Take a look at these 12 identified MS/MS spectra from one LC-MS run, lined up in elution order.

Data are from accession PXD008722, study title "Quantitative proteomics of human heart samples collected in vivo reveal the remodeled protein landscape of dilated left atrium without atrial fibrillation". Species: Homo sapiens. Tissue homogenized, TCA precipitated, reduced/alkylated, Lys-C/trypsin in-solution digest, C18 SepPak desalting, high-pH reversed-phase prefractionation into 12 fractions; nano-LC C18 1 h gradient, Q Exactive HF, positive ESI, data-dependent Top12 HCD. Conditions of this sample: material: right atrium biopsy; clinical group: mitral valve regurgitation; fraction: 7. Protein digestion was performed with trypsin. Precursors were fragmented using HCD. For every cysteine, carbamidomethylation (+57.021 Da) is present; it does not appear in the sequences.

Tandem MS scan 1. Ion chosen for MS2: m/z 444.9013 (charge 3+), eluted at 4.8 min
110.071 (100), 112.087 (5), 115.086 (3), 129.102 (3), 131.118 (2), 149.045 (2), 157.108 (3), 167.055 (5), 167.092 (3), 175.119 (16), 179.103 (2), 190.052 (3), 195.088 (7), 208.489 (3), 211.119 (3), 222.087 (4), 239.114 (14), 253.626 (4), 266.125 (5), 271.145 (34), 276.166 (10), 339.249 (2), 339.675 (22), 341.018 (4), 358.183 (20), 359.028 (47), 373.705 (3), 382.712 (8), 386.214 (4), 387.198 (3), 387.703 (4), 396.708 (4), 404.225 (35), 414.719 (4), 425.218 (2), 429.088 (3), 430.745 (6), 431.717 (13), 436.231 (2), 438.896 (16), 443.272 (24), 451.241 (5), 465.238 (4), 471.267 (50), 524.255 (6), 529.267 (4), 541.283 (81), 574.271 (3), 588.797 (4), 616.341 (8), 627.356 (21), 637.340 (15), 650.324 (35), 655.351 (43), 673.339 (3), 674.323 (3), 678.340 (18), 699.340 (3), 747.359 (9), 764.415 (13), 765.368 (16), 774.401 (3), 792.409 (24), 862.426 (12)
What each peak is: y1 (175.119), y2 (276.166), y3 (404.225), y4 (541.283), y4 2+ (271.145), y5 (678.340), y5 2+ (339.675), y6 (765.368), y7 (862.426), y7 2+ (431.717), y11 2+ (588.797), b4 (358.183), b5 (471.267), b7 (655.351), b8 (792.409), b8 2+ (396.708), b9 2+ (465.238), b10 2+ (529.267), y1-H2O (157.108), y3-H2O (386.214), y3-NH3 (387.198), y4-NH3 (524.255), y6-H2O (747.359), b7-H2O (637.340), b8-H2O (774.401), b8-H2O 2+ (387.703), a5 (443.272), a7 (627.356), a8 (764.415), prec-H2O 3+ (438.896), internal HQ (266.125), imm(H) (110.071), imm(R-NH3) (112.087)
Best match: RGGSLPSHHQTR (99%)
PTMs: none
Intensity explained: 76%
Bonds covered: 9 of 11
Source protein: Basement membrane-specific heparan sulfate proteoglycan core protein (HSPG2, P98160)
Measured neutral mass: 1331.682 Da

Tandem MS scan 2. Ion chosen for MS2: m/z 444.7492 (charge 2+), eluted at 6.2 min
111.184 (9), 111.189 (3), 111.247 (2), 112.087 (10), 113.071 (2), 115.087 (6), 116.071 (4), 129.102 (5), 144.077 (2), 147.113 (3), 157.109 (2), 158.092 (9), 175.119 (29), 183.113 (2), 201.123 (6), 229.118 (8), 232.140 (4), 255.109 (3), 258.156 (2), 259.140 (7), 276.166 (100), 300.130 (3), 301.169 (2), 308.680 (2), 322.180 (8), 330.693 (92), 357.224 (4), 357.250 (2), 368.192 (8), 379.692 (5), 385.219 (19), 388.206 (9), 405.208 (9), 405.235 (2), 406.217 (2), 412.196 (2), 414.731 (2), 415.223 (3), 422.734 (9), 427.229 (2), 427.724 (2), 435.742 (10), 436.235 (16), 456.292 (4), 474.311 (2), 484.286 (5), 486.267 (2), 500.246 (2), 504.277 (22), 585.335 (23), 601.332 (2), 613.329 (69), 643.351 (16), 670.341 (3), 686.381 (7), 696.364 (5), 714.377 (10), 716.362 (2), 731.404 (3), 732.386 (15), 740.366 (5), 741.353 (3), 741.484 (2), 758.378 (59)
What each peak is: y1 (175.119), y2 (276.166), y3 (405.208), y4 (504.277), y5 2+ (330.693), y6 2+ (388.206), b2 (229.118), b3 (385.219), b4 (484.286), b5 (613.329), b6 (714.377), y1-H2O (157.109), y1-NH3 (158.092), y2-H2O (258.156), y2-NH3 (259.140), y4-H2O (486.267), y5-NH3 (643.351), y5-NH3 2+ (322.180), y6-NH3 (758.378), y6-NH3 2+ (379.692), b3-NH3 (368.192), b6-H2O (696.364), a2 (201.123), a3 (357.224), a4 (456.292), a5 (585.335), a6 (686.381), prec-H2O 2+ (435.742), prec-NH3 2+ (436.235), internal DRVE (500.246), imm(R-NH3) (112.087)
Best match: IDRVETR (99%)
PTMs: none
Intensity explained: 83%
Bonds covered: 6 of 6
Source protein: Cytoplasmic dynein 1 heavy chain 1 (DYNC1H1, Q14204)
Measured neutral mass: 887.484 Da

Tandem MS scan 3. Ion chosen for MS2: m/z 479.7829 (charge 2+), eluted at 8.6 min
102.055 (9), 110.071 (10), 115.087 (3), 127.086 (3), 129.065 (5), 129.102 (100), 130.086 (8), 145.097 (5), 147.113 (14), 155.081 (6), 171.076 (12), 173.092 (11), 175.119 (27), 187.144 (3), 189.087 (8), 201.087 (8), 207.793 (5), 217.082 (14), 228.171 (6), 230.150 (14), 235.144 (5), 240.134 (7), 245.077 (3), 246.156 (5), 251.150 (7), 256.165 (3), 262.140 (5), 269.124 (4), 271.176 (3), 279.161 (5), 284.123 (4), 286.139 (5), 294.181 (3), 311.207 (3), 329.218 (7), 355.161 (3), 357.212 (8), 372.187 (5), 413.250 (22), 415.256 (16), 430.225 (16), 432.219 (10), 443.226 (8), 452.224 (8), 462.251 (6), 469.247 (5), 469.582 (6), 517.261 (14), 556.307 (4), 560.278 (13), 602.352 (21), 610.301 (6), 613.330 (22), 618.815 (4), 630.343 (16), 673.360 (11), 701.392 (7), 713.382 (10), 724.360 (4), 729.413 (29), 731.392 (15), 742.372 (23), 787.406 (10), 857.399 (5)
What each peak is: y1 (147.113), y6 (602.352), y7 (731.392), b2 (228.171), b3 (357.212), y1-H2O (129.102), y1-NH3 (130.086), y7-H2O (713.382), a3 (329.218), imm(E) (102.055)
Best match: VKEPLSSAK (90%)
PTMs: none
Intensity explained: 30%
Bonds covered: 3 of 8
Source protein: Cardiomyopathy-associated protein 5 (CMYA5, Q8N3K9)
Measured neutral mass: 957.551 Da
Likely also present: ATNLQGEAR (2+), giving b2 (173.092), y1 (175.119), y2 (246.156), y4 (432.219), y5 (560.278), y6 (673.360), y7 (787.406)

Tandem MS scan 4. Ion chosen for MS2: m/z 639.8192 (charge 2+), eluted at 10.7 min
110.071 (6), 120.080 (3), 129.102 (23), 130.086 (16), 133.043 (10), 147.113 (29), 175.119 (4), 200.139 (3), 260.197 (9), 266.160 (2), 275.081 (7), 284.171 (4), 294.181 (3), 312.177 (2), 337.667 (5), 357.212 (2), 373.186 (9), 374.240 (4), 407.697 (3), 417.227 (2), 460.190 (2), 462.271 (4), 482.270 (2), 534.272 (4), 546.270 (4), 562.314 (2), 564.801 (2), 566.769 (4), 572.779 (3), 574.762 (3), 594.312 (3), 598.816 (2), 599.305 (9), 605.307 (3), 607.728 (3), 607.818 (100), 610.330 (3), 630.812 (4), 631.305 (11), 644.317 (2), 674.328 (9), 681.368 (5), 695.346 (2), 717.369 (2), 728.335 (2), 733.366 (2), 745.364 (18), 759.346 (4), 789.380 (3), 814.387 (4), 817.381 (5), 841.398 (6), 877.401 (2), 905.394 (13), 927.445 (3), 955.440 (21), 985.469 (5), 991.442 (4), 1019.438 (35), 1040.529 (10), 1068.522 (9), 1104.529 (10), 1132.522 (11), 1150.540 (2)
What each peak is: y1 (147.113), y2 (260.197), y3 (374.240), y4 (534.272), y5 (605.307), y6 (733.366), b3 (417.227), b4 (546.270), b5 (674.328), b5 2+ (337.667), b6 (745.364), b6 2+ (373.186), b7 (905.394), b8 (1019.438), b9 (1132.522), b9 2+ (566.769), y1-H2O (129.102), y1-NH3 (130.086), y3-NH3 (357.212), b4-CH4SO (482.270), b5-CH4SO (610.330), b6-CH4SO (681.368), b6-NH3 (728.335), b7-CH4SO (841.398), b8-CH4SO (955.440), b9-CH4SO (1068.522), a6 (717.369), a7 (877.401), a8 (991.442), a9 (1104.529), prec-CH4SO 2+ (607.818), prec-H2O 2+ (630.812), prec-NH3 2+ (631.305), internal CN (275.081), imm(C(cam)) (133.043)
Best match: RLM(+15.99)EQACNIK (99%)
PTMs: oxidation on M3
Intensity explained: 80%
Bonds covered: 7 of 9
Source protein: Rab GTPase-activating protein 1-like (RABGAP1L, Q5R372)
Measured neutral mass: 1277.624 Da

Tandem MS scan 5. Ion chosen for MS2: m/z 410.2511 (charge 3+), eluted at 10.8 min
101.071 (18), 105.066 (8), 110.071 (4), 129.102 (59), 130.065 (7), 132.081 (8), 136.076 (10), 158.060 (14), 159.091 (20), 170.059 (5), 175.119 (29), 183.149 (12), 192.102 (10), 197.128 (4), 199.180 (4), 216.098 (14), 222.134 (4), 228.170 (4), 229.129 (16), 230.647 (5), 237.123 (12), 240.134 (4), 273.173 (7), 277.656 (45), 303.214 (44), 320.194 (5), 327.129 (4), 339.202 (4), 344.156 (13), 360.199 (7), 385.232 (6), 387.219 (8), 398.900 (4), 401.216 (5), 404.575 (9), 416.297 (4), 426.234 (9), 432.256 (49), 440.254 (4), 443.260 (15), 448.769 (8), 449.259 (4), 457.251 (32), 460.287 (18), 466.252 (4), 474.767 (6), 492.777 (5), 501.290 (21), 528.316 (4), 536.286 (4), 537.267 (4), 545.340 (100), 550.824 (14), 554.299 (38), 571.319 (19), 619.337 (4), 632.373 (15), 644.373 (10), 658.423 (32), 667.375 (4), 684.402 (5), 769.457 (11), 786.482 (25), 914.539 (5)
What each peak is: y1 (175.119), y2 (303.214), y3 (432.256), y4 (545.340), y4 2+ (273.173), y5 (658.423), y6 (786.482), y7 (914.539), y8 2+ (501.290), y9 2+ (550.824), b2 (228.170), b4 (443.260), b4 2+ (222.134), b5 (571.319), b6 (684.402), y4-NH3 (528.316), y6-NH3 (769.457), y6-NH3 2+ (385.232), y7-H2O 2+ (448.769), y7-NH3 2+ (449.259), y8-NH3 2+ (492.777), b4-NH3 (426.234), b6-NH3 (667.375), prec-NH3 3+ (404.575), internal SQ (216.098), internal SQQ (344.156), imm(Q) (101.071)
Best match: KVSQQILEKR (99%)
PTMs: none
Intensity explained: 53%
Bonds covered: 9 of 9
Source protein: Complex I assembly factor ACAD9, mitochondrial (ACAD9, Q9H845)
Measured neutral mass: 1227.731 Da

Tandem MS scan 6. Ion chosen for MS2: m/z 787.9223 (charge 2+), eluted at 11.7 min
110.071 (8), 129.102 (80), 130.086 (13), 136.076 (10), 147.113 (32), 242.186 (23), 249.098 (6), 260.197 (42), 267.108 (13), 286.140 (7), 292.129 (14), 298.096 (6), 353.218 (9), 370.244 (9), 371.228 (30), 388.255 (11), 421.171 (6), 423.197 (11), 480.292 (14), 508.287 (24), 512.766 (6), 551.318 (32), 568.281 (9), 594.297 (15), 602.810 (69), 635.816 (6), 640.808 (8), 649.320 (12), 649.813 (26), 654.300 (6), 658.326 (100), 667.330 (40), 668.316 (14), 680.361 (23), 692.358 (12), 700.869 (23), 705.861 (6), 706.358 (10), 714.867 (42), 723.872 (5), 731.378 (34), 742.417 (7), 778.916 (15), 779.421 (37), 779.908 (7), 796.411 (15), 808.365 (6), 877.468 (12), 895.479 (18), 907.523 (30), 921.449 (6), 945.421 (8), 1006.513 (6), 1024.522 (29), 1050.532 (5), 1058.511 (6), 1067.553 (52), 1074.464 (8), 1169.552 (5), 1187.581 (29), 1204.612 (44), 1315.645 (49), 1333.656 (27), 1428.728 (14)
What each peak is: y1 (147.113), y2 (260.197), y3 (388.255), y4 (551.318), y5 (680.361), y7 (907.523), y8 (1067.553), y9 (1204.612), y9 2+ (602.810), y10 (1333.656), y10 2+ (667.330), y11 2+ (731.378), b2 (242.186), b3 (371.228), b4 (508.287), b5 (668.316), b6 (796.411), b7 (895.479), b8 (1024.522), b8 2+ (512.766), b9 (1187.581), b9 2+ (594.297), b10 (1315.645), b10 2+ (658.326), b11 (1428.728), b11 2+ (714.867), y1-H2O (129.102), y1-NH3 (130.086), y3-H2O (370.244), y8-NH3 (1050.532), b3-H2O (353.218), b7-H2O (877.468), b8-H2O (1006.513), b10-H2O 2+ (649.320), b10-NH3 2+ (649.813), b11-H2O 2+ (705.861), b11-NH3 2+ (706.358), a4 (480.292), prec-H2O 2+ (778.916), internal EH-H2O (249.098), internal EH (267.108), internal YQ (292.129), internal HC (298.096), internal EYQ (421.171), imm(H) (110.071), imm(Y) (136.076)
Best match: LKEHCKVEYQIK (99%)
PTMs: only the fixed ones
Intensity explained: 86%
Bonds covered: 11 of 11
Source protein: Carboxymethylenebutenolidase homolog (CMBL, Q96DG6)
Measured neutral mass: 1573.830 Da

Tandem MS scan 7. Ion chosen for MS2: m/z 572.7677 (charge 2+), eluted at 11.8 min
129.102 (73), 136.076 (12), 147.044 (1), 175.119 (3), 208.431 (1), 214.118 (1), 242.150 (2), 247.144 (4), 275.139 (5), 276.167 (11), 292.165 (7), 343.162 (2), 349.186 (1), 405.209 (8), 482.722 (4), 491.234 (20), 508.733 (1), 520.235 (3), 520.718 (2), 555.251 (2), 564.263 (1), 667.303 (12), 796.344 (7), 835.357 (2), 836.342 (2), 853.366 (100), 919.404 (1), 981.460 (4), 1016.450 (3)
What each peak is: y1 (175.119), y2 (276.167), y3 (405.209), y4 (520.235), y5 (667.303), y6 (796.344), y7 (853.366), y8 (981.460), y8 2+ (491.234), b2 (292.165), b3 (349.186), y7-H2O (835.357), y7-NH3 (836.342), y8-NH3 2+ (482.722), b2-NH3 (275.139), imm(Y) (136.076)
Best match: YKGEFDETR (99%)
PTMs: none
Intensity explained: 68%
Bonds covered: 8 of 8
Source protein: Myomesin-1 (MYOM1, P52179)
Measured neutral mass: 1143.521 Da

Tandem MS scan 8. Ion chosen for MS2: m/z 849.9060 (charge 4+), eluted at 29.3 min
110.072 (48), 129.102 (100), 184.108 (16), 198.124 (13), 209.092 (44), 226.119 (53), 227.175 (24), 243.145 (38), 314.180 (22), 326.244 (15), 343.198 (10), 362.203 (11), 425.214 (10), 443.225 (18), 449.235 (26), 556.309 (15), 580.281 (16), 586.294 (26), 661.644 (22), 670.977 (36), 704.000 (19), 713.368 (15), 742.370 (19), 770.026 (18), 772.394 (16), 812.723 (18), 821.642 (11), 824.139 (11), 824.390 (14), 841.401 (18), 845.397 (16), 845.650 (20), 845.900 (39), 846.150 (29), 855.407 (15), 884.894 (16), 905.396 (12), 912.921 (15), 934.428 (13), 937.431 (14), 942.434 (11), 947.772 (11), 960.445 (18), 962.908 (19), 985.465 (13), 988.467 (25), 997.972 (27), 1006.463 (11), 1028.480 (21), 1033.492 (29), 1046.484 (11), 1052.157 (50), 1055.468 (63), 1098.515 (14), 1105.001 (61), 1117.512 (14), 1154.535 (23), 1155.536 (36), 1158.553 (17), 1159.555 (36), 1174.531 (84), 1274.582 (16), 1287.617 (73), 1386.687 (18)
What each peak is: y4 (362.203), y5 (449.235), y6 (586.294), y8 (772.394), y10 (988.467), y11 (1117.512), y12 (1174.531), y13 (1287.617), y14 (1386.687), y17 2+ (855.407), y18 2+ (912.921), y20 2+ (997.972), y21 2+ (1033.492), y28 3+ (947.772), y29 3+ (985.465), y30 3+ (1028.480), y31 3+ (1052.157), b2 (243.145), b3 (314.180), b4 (443.225), b5 (556.309), b7 (742.370), b9 (960.445), b18 2+ (937.431), b19 3+ (670.977), b20 3+ (704.000), y1-H2O (129.102), b2-NH3 (226.119), b4-H2O (425.214), b9-H2O (942.434), b20-H2O 2+ (1046.484), prec-H2O 4+ (845.397), prec-NH3 4+ (845.650), imm(H) (110.072), prec-NH3 4+ isotope (845.900), prec-NH3 4+ 2nd isotope (846.150)
Best match: NKAELADSMKNEAGIDEGHVIGESESVHSGASK (99%)
PTMs: none
Intensity explained: 63%
Bonds covered: 20 of 32
Source protein: Isoform 4 of Microtubule-associated protein 4 (MAP4, P27816-4)
Measured neutral mass: 3395.595 Da

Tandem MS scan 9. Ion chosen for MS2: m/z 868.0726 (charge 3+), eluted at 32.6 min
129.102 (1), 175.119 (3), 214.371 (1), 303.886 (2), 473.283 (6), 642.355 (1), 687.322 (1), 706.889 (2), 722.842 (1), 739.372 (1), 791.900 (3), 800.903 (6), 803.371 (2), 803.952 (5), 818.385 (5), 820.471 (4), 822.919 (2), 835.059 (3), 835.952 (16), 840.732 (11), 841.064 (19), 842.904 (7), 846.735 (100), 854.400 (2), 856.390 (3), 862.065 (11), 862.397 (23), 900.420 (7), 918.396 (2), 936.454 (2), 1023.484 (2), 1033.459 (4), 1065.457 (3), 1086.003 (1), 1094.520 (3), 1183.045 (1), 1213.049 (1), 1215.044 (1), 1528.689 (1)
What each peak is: y1 (175.119), y4 (473.283), y8 (936.454), y9 (1023.484), y10 (1094.520), y14 (1528.689), y15 2+ (842.904), y16 2+ (900.420), y19 2+ (1086.003), b6 (803.371), b7 (918.396), b18 2+ (1065.457), b6-CH4SO (739.372), b7-CH4SO (854.400), prec-CH4SO 3+ (846.735), prec-H2O 3+ (862.065), prec-H2O 3+ isotope (862.397)
Best match: QM(+15.99)RELEDRFASEASGYQDNIAR (90%)
PTMs: oxidation on M2
Intensity explained: 65%
Bonds covered: 9 of 21
Source protein: Desmin (DES, P17661)
Measured neutral mass: 2601.196 Da

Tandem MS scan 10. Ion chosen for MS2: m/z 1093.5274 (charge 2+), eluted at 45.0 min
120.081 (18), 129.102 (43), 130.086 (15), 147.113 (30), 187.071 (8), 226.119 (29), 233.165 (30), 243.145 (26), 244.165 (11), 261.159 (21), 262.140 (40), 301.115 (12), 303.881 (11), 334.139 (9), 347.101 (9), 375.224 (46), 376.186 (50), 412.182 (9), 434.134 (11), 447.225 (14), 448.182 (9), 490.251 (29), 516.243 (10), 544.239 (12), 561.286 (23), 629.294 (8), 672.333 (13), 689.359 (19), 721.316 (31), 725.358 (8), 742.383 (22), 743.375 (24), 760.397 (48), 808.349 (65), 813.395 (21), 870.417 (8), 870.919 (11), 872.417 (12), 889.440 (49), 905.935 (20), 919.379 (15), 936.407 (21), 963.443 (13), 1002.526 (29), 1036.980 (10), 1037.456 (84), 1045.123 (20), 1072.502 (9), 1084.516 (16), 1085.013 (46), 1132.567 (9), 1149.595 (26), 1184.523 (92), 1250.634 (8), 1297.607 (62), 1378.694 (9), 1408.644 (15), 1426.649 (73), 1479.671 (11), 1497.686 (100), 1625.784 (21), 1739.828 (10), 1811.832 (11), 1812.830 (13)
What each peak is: y1 (147.113), y2 (262.140), y3 (375.224), y4 (490.251), y5 (561.286), y6 (721.316), y7 (808.349), y8 (936.407), y9 (1037.456), y10 (1184.523), y11 (1297.607), y12 (1426.649), y13 (1497.686), y15 (1739.828), y15 2+ (870.417), y16 2+ (905.935), y17 2+ (963.443), y18 2+ (1036.980), b2 (261.159), b3 (376.186), b4 (447.225), b6 (689.359), b7 (760.397), b8 (889.440), b9 (1002.526), b10 (1149.595), b11 (1250.634), b12 (1378.694), b16 (1811.832), y1-H2O (129.102), y1-NH3 (130.086), y8-NH3 (919.379), y12-H2O (1408.644), y13-H2O (1479.671), b5-NH3 (544.239), b6-NH3 (672.333), b7-H2O (742.383), b7-NH3 (743.375), b8-NH3 (872.417), b10-NH3 (1132.567), a2 (233.165), prec-H2O 2+ (1084.516), prec-NH3 2+ (1085.013), internal DA (187.071), internal NK (243.145), internal DAN (301.115), internal FDA (334.139), internal CAD (347.101), internal SCAD (434.134), internal FDAN (448.182), imm(F) (120.081), y15 2+ isotope (870.919), b16 isotope (1812.830)
Best match: LFDANKAELFTQSCADLDK (99%)
PTMs: only the fixed ones
Intensity explained: 90%
Bonds covered: 17 of 18
Source protein: Spectrin beta chain, non-erythrocytic 1 (SPTBN1, Q01082)
Measured neutral mass: 2185.040 Da

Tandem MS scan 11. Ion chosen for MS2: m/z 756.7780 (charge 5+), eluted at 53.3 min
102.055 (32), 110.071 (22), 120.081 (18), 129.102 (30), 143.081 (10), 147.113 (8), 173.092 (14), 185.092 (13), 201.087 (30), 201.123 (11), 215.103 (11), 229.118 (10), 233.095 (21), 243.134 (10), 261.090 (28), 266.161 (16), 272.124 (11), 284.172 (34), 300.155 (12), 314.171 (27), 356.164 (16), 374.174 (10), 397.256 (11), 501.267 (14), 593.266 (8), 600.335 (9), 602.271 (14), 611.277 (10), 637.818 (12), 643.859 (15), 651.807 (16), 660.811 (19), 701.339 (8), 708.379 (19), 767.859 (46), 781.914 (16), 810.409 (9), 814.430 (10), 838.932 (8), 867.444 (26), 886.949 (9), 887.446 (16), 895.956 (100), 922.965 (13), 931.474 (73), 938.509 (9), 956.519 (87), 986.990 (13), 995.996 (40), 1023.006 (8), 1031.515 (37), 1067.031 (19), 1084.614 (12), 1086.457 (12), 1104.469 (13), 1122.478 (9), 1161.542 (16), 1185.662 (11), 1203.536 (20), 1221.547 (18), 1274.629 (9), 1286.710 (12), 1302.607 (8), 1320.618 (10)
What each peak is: y1 (147.113), y2 (284.172), y3 (397.256), y8 (956.519), y9 (1084.614), y10 (1185.662), y11 (1286.710), y11 2+ (643.859), y12 2+ (708.379), y13 2+ (781.914), y14 2+ (838.932), y15 2+ (867.444), y16 2+ (895.956), y17 2+ (931.474), y18 2+ (995.996), y19 2+ (1031.515), y20 2+ (1067.031), b2 (261.090), b3 (374.174), b10 (1122.478), b11 (1221.547), b11 2+ (611.277), b12 (1320.618), b12 2+ (660.811), b14 2+ (767.859), y1-H2O (129.102), y2-H2O (266.161), y8-H2O (938.509), y16-H2O 2+ (886.949), y16-NH3 2+ (887.446), y17-NH3 2+ (922.965), y18-H2O 2+ (986.990), y19-NH3 2+ (1023.006), b3-H2O (356.164), b10-H2O (1104.469), b11-H2O (1203.536), b11-H2O 2+ (602.271), b12-H2O (1302.607), b12-H2O 2+ (651.807), b13-H2O 2+ (701.339), a1 (102.055), a2 (233.095), internal AA (143.081), internal AE-CO (173.092), internal AE (201.087), internal DL-CO (201.123), internal VD (215.103), internal DL (229.118), internal IE (243.134), internal AAE (272.124), internal DLA (300.155), internal VVD (314.171), imm(H) (110.071), imm(F) (120.081)
Best match: EMIESMKEGSVVVDLAAEAGGNFETTKPGELYIHK (99%)
PTMs: none
Intensity explained: 91%
Bonds covered: 22 of 34
Source protein: NAD(P) transhydrogenase, mitochondrial (NNT, Q13423)
Measured neutral mass: 3778.854 Da

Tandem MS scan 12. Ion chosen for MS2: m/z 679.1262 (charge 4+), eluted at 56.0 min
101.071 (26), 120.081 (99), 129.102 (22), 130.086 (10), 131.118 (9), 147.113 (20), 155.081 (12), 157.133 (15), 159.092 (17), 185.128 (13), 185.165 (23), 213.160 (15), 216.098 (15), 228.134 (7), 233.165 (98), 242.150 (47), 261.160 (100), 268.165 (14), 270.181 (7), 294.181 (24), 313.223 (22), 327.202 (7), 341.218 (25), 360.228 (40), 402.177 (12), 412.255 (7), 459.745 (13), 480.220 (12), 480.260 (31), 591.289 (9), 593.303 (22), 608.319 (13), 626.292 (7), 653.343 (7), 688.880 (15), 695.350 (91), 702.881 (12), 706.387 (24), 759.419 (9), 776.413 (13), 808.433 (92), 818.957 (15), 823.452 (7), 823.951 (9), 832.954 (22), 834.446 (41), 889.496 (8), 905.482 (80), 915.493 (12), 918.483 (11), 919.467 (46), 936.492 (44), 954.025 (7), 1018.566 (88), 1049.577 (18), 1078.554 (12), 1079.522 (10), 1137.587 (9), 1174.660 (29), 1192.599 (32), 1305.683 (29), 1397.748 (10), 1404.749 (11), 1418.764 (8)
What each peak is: y1 (147.113), y2 (294.181), y3 (480.260), y4 (608.319), y5 (695.350), y6 (808.433), y7 (936.492), y8 (1049.577), y15 2+ (918.483), b2 (261.160), b3 (360.228), b11 (1397.748), b13 2+ (776.413), b14 2+ (832.954), b15 2+ (889.496), y1-H2O (129.102), y1-NH3 (130.086), y4-NH3 (591.289), y7-NH3 (919.467), y7-H2O 2+ (459.745), b14-H2O 2+ (823.951), a2 (233.165), internal PG (155.081), internal LV-CO (185.165), internal LV (213.160), internal SQ (216.098), internal LN (228.134), internal LQ (242.150), internal PGI (268.165), internal VLN (327.202), internal SQW (402.177), internal GILQ (412.255), imm(Q) (101.071), imm(F) (120.081), imm(W) (159.092)
Best match: FLVLNYKDKFEPGILQLSQWFK (99%)
PTMs: none
Intensity explained: 64%
Bonds covered: 13 of 21
Source protein: Prostaglandin reductase 2 (PTGR2, Q8N8N7)
Measured neutral mass: 2712.476 Da